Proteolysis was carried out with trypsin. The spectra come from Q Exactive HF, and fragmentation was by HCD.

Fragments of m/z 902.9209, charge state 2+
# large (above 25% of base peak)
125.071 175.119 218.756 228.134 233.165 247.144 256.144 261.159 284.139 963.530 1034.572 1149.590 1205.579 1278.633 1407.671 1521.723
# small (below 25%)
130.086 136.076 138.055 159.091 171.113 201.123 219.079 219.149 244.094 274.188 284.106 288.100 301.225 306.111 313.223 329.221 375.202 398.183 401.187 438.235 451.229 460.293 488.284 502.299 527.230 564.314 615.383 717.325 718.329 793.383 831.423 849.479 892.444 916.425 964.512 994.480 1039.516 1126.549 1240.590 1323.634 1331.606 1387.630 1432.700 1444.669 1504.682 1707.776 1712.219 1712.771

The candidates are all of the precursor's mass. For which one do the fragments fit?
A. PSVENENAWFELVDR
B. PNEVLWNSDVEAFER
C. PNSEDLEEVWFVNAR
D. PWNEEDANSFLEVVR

D, sequence PWNEEDANSFLEVVR.

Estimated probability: 90%
Assigned peaks: 175.119 (y1) | 274.188 (y2) | 502.299 (y4) | 615.383 (y5) | 849.479 (y7) | 963.530 (y8) | 1034.572 (y9) | 1149.590 (y10) | 1278.633 (y11) | 1407.671 (y12) | 1521.723 (y13) | 284.139 (b2) | 398.183 (b3) | 527.230 (b4) | 1504.682 (y13-NH3) | 256.144 (a2) | 159.091 (imm W)